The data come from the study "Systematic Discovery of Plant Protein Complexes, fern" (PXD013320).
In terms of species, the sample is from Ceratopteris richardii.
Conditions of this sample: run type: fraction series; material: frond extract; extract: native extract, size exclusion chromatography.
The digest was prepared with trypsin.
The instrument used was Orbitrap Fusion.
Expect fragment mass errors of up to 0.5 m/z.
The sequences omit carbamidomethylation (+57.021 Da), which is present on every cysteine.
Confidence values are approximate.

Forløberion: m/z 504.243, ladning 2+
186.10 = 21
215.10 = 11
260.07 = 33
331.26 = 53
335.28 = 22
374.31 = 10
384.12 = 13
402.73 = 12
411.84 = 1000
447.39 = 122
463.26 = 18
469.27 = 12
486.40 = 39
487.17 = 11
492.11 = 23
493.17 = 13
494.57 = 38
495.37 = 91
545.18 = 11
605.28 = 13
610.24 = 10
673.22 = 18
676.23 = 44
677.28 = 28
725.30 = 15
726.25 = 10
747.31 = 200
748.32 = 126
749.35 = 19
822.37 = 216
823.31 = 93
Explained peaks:
335.28  y3
463.26  y4
822.37  y7
411.84  y7++
447.39  y8++
186.10  b3
545.18  b6
495.37  prec-H2O++
823.31  y7 isotope
Top candidate: GGAPDFQSTK
Confidence: secure
Other contenders: none found
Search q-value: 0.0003
Taxon: Ceratopteris richardii
Stretches of unproven order: P4-F6, S8-K10